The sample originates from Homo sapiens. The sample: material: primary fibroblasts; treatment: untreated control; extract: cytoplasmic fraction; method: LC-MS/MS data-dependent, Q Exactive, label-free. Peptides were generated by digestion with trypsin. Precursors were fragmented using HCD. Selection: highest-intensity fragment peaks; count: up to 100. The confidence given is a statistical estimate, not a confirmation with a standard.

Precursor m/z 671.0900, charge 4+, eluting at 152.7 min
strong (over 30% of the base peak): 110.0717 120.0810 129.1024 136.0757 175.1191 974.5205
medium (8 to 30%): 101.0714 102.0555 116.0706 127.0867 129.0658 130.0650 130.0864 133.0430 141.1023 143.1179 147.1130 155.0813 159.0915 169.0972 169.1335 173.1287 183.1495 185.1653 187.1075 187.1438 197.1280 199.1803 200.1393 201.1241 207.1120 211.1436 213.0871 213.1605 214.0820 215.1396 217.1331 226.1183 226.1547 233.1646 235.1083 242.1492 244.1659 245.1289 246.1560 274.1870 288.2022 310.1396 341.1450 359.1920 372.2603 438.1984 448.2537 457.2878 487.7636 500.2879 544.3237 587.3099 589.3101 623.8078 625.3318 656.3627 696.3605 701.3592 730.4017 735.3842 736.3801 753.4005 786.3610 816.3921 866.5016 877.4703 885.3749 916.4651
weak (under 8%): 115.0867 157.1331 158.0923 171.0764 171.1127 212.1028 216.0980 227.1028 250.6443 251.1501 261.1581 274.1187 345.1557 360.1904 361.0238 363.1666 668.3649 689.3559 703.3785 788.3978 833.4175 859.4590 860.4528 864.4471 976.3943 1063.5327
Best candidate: QLLHNFPPDQ[+0.9840]LTSSGAPFWSGPKR
Probability correct: 0.75
Competing matches: QLLHNFPPDQLTSSGAPFWSGPKR with an M+1 precursor 0.10
The 1 Da shift has two readings: isotope or deamidation.
Protein: Ubiquitin-like modifier-activating enzyme 1 (UBA1, P22314)
Taxon: Homo sapiens
Annotated peaks (top candidate): 101.07: a1; 110.07: immonium H; 120.08: immonium F; 158.09: y1-NH3; 159.09: immonium W; 175.12: y1; 216.10: internal SGA; 226.12: internal GAP; 242.15: b2; 310.14: internal PPD; 457.29: y4; 487.76: y8 2+; 544.32: y5; 589.31: b5-NH3; 689.36: y13 2+; 730.40: y6; 735.38: b6-H2O; 736.38: b6-NH3; 753.40: b6; 859.46: y7-H2O; 860.45: y7-NH3; 877.47: y7; 916.47: y17 2+; 974.52: y8